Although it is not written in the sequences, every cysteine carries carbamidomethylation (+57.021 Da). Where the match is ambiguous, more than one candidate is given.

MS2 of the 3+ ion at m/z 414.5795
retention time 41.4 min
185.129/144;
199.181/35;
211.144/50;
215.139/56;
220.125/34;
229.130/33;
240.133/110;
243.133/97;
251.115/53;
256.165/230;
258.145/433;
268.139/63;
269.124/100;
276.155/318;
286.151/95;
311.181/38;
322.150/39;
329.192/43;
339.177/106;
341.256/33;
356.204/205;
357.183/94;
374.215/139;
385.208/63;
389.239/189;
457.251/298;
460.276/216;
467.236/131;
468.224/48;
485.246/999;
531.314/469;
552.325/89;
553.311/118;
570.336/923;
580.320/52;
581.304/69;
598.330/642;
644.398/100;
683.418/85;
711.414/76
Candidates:
- ERAQLLAAIEK (very strong)
Molecular formula: C54H96N16O17
Protein match: Kinesin (LMXM_34_2090, E9B687)
Position in protein: 500-510
Taxon: Leishmania mexicana
Measured neutral mass: 1240.717 Da
Order taken from the database: E1-R2, A3-Q4, E10-K11
Assignments: internal LA = 185.129 | internal IE-CO = 215.139 | internal IE = 243.133 | internal LAA = 256.165 | y2-H2O = 258.145 | b2-H2O = 268.139 | b2-NH3 = 269.124 | y2 = 276.155 | b2 = 286.151 | a3 = 329.192 | b3-H2O = 339.177 | internal RAQ = 356.204 | internal AAIE = 385.208 | y3 = 389.239 | a4 = 457.251 | y4 = 460.276 | b4-H2O = 467.236 | b4-NH3 = 468.224 | b4 = 485.246 | y5 = 531.314 | a5 = 570.336 | b5-H2O = 580.320 | b5-NH3 = 581.304 | b5 = 598.330 | y6 = 644.398 | a6 = 683.418 | b6 = 711.414

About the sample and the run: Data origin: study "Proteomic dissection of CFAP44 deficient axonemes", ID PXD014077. Sample source (organism): Leishmania mexicana MHOM/GT/2001/U1103. Sample conditions: strain: MHOM/GT/2001/U1103 Cas9 T7; material: flagellar skeletons (axonemes) of promastigotes; genotype: parental (Cas9 T7); extract: detergent- and salt-insoluble flagellar skeleton fraction. The peptides result from digestion with trypsin. The instrument was Q Exactive, and the fragmentation method was HCD.